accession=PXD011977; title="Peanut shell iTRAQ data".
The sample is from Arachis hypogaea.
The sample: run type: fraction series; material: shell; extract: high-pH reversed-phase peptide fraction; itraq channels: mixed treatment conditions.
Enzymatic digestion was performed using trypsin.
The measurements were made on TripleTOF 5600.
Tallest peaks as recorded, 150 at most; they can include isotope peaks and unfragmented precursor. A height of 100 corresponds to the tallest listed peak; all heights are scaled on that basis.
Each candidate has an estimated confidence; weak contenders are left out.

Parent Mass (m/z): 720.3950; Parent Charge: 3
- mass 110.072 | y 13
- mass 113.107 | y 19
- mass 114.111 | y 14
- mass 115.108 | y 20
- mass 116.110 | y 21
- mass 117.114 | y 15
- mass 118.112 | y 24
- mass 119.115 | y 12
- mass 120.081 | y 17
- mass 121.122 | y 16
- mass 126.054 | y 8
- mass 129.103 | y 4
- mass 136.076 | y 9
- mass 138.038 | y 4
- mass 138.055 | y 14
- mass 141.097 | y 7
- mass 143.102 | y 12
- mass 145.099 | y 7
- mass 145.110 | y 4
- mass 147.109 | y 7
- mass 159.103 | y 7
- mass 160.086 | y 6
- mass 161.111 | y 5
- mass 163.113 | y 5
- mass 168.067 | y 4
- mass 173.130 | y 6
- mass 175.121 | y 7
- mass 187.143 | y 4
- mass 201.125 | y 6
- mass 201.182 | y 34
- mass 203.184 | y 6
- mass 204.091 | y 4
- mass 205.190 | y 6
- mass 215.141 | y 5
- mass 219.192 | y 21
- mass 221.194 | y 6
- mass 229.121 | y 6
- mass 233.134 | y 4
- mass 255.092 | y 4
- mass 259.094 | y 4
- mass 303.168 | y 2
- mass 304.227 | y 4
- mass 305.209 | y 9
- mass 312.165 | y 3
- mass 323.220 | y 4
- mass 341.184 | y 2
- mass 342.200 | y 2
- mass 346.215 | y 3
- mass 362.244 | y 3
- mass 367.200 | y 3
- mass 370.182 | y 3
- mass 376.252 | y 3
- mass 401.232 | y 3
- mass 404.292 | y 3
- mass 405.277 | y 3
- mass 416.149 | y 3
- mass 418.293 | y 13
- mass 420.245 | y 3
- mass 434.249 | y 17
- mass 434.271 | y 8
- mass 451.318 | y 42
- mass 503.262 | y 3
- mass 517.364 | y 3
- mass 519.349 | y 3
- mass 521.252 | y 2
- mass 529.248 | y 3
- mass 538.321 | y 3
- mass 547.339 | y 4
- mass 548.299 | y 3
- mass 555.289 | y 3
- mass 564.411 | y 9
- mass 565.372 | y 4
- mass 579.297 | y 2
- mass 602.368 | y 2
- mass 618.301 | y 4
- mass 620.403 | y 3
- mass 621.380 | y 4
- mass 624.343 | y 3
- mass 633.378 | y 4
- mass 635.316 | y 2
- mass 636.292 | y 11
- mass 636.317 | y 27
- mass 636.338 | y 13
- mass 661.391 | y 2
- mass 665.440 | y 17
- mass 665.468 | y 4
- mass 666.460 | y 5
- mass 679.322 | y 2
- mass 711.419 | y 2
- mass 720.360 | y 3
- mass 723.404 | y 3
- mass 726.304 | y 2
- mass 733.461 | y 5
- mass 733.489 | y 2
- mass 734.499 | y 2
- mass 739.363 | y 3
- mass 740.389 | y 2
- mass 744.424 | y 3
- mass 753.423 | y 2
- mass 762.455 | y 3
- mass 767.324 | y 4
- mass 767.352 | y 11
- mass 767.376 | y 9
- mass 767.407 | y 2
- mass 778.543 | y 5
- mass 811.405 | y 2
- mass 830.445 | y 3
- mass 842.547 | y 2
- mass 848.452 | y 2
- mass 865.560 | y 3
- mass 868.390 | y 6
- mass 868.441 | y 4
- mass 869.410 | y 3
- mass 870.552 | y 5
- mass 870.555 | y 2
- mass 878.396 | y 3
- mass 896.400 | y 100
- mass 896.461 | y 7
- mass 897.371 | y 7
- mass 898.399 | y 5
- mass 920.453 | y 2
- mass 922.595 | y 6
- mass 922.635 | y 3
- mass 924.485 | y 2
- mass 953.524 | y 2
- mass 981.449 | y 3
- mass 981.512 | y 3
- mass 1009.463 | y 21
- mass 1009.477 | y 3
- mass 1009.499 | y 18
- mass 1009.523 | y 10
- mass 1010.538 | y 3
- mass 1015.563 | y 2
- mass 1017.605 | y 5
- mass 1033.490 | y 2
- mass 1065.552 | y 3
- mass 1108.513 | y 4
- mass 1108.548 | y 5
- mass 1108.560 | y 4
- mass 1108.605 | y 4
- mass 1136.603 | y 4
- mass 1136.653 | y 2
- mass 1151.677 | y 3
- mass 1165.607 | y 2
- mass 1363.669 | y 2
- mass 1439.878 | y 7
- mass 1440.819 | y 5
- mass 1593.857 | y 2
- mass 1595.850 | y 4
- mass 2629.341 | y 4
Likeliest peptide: [iTRAQ8plex]-ESDMEIVEGSITLK[iTRAQ8plex] (confidence 0.99)
Chemical formula: C79[13C]14H159N21[15N]2O32S
Monoisotopic mass: 2158.1653 Da
Precursor error: -1.0 ppm
What each peak is: 113.11 = reporter ion, 114.11 = reporter ion, 115.11 = reporter ion, 116.11 = reporter ion, 117.11 = reporter ion, 118.11 = reporter ion, 119.12 = reporter ion, 121.12 = reporter ion, 342.20 = EIV internal, 434.25 = b1, 451.32 = y1, 564.41 = y2, 618.30 = b3-H2O, 636.32 = b3, 665.44 = y3, 739.36 = a4, 753.42 = y11-H2O^2+, 767.35 = b4, 778.54 = y4, 865.56 = y5, 878.40 = b5-H2O, 896.40 = b5, 922.60 = y6, 1009.48 = b6, 1108.55 = b7